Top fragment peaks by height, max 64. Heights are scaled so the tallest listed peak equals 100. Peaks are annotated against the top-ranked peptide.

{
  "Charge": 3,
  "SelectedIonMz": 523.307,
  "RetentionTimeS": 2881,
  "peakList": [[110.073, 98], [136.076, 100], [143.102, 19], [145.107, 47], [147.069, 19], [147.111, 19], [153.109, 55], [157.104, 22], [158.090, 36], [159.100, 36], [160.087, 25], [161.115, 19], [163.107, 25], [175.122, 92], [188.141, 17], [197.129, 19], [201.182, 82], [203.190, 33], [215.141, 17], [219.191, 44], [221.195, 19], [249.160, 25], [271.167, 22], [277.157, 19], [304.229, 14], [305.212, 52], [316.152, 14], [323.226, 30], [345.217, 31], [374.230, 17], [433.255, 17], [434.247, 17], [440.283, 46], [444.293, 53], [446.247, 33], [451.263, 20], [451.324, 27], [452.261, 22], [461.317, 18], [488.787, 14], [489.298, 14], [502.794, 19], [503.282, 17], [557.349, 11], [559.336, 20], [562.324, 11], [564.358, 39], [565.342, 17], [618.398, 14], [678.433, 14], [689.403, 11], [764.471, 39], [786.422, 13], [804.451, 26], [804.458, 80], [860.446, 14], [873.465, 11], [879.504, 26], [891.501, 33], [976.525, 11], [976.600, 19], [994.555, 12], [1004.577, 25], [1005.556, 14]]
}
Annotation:
- 136.076: imm(Y)
- 175.122: y1
- 764.471: y6
- 564.358: y4
- 158.090: y1-NH3
- 446.247: b5++
- 891.501: b5
- 345.217: b3++
- 879.504: y7
- 804.451: b4
- 1004.577: b6
- 559.336: b7++
- 451.263: y3
- 502.794: b6++
- 461.317: b1
- 434.247: y3-NH3
- 374.230: y6-NH3++
- 316.152: internal DSL
- 976.525: y8-H2O
- 873.465: b5-H2O
Rank 1: [+304.2054]-RLDDSLLYLR
Confidence: 99%
Modifications: an iTRAQ 8-plex tag on the N-terminus; Intensity explained: 34%; Backbone bonds with an ion: 7 of 9; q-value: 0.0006; From protein: Large ribosomal subunit protein bL19m (MRPL19, P49406); Organism: Homo sapiens; Observed mass: 1566.899 Da

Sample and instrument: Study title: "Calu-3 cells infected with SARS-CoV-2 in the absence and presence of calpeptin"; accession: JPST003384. The sample was obtained from Homo sapiens. The sample: strain: Calu-3; material: cells. Digestion protease: trypsin. Data were collected on TripleTOF 5600.